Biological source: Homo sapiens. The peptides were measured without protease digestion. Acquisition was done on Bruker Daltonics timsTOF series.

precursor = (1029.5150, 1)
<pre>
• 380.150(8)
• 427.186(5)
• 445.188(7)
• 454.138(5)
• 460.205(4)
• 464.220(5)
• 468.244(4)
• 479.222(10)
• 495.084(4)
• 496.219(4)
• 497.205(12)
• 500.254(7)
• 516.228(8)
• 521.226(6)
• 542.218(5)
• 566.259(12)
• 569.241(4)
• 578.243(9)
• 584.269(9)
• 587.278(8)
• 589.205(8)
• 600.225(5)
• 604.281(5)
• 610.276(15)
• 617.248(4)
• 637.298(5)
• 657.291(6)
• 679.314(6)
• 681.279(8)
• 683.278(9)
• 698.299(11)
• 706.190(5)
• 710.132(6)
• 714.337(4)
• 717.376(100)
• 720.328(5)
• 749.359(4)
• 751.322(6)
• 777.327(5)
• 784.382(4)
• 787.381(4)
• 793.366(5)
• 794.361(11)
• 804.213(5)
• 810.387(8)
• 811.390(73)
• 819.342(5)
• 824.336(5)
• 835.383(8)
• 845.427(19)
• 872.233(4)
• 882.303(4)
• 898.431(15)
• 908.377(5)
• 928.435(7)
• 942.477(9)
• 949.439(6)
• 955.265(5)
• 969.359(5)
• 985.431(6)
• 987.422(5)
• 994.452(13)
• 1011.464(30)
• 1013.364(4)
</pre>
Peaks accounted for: 479.222 b5-H2O; 566.259 b6-H2O; 584.269 b6; 681.279 b7-NH3; 698.299 b7; 717.376 y7; 793.366 b8-H2O; 794.361 b8-NH3; 811.390 b8; 845.427 y8; 898.431 b9; 942.477 y9
Ranking: {"SPQPSSNLSL": 0.99}
Formula: C43H72N12O17
Error: -5.9 ppm
Bonds covered: 7 of 9
Protein: Nesprin-1 (SYNE1, Q8NF91)
Position in protein: 8250-8259